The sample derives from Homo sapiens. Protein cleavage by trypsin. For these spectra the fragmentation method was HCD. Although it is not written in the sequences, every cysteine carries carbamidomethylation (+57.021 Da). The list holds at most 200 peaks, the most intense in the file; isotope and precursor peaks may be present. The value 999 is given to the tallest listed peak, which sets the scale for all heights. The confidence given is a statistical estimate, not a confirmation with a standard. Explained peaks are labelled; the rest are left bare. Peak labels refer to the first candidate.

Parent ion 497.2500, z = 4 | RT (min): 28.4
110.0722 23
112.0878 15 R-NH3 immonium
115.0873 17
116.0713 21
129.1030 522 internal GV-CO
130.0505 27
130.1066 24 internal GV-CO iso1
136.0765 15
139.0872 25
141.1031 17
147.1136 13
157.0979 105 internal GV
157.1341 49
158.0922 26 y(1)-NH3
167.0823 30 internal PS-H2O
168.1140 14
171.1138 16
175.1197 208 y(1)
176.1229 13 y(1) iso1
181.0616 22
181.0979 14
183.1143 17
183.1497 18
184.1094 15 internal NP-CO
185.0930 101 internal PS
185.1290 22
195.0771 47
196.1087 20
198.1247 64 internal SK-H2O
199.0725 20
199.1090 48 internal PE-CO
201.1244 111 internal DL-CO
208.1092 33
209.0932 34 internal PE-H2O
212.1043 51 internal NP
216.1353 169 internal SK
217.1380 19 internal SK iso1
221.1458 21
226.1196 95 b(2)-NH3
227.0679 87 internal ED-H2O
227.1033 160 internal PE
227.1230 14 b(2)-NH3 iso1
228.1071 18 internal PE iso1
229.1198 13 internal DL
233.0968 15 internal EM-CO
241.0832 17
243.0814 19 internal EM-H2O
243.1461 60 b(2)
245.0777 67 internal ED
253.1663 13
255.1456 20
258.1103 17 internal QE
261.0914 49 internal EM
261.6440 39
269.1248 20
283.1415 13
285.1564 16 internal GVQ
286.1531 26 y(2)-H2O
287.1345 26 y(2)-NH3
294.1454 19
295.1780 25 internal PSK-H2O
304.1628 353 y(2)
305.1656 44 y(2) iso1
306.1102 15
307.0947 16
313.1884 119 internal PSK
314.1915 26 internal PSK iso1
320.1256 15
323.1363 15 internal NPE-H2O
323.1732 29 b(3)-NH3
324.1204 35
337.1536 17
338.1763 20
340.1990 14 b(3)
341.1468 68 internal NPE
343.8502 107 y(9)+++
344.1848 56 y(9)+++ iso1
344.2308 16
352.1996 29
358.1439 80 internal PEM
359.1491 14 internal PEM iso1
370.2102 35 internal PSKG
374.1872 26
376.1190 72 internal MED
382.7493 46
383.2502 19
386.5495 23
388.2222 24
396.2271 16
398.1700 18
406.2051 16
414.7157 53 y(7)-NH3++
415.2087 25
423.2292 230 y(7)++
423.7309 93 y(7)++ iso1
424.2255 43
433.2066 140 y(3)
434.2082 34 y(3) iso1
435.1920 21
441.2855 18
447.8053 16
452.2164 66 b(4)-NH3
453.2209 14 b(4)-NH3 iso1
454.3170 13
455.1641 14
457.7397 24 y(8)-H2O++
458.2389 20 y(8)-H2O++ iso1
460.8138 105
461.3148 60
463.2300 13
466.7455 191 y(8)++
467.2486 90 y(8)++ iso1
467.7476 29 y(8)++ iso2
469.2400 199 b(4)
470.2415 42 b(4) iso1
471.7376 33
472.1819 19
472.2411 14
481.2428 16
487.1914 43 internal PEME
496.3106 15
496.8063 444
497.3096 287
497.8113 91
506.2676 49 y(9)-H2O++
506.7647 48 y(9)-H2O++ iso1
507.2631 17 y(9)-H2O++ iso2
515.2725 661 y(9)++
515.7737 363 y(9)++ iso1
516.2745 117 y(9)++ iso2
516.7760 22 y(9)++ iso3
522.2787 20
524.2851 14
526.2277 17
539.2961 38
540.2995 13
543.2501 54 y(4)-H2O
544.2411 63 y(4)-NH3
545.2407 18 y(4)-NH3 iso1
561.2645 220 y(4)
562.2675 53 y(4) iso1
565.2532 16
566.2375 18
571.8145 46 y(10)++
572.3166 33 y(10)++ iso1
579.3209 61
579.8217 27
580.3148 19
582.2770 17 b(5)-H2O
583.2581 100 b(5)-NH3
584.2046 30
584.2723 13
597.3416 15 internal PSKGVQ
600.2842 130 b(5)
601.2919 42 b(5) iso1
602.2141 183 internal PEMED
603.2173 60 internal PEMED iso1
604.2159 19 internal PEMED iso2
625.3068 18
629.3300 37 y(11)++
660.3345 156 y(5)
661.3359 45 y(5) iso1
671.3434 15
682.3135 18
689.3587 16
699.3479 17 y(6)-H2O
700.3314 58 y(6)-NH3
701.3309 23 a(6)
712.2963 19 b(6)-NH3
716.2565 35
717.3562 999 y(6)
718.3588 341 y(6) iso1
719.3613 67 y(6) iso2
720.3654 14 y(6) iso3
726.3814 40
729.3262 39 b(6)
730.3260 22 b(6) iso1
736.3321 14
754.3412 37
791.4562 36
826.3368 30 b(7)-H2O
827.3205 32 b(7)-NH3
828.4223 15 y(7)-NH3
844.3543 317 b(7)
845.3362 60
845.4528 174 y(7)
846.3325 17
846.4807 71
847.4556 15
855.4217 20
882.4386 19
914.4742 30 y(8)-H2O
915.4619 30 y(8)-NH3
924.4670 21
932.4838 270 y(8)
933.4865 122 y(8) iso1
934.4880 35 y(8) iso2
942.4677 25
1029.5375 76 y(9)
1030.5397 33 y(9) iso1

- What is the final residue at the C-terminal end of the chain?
  The residue is arginine (R).

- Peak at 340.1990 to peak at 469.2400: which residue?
  The gap amounts to 129.0410; the matching residue is glutamate (E) at residue mass 129.0426.

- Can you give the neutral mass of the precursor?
  By the relation M = (m/z − 1.00728) × 4, M is 1984.971 Da.

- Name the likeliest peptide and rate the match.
  1. KNPEMEDLPSKGVQEER	good